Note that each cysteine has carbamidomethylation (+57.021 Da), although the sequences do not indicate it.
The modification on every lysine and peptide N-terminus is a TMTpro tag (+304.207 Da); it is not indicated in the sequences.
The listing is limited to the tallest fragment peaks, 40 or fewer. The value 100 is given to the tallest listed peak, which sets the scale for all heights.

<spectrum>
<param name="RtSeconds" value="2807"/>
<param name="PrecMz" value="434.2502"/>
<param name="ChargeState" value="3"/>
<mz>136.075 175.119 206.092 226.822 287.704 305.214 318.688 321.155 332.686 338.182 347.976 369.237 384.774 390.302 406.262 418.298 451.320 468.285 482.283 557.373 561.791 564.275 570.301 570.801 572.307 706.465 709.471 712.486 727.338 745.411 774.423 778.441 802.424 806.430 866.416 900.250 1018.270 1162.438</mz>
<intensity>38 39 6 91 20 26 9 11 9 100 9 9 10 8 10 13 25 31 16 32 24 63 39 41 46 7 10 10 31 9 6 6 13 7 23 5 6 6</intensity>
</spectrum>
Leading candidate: LRYPEYR - firm, 98%
Calculated mass: 1299.7260 Da
Precursor mass error: +2.1 ppm
Intensity explained: 51%
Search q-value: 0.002
Observed mass: 1299.729 Da
Order taken from the database: P4-E5
Fragment matches: [(175.119, "y1"), (338.182, "y2"), (564.275, "y4"), (727.338, "y5"), (418.298, "b1"), (287.704, "b2^2"), (369.237, "b3^2"), (482.283, "b5^2"), (321.155, "y2-17"), (866.416, "y6-17"), (557.373, "b2-17"), (390.302, "a1"), (709.471, "a3"), (136.075, "imm. Y"), (305.214, "cleaved tag")]

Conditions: Proteins were digested with trypsin. Source instrument: Orbitrap Fusion Lumos.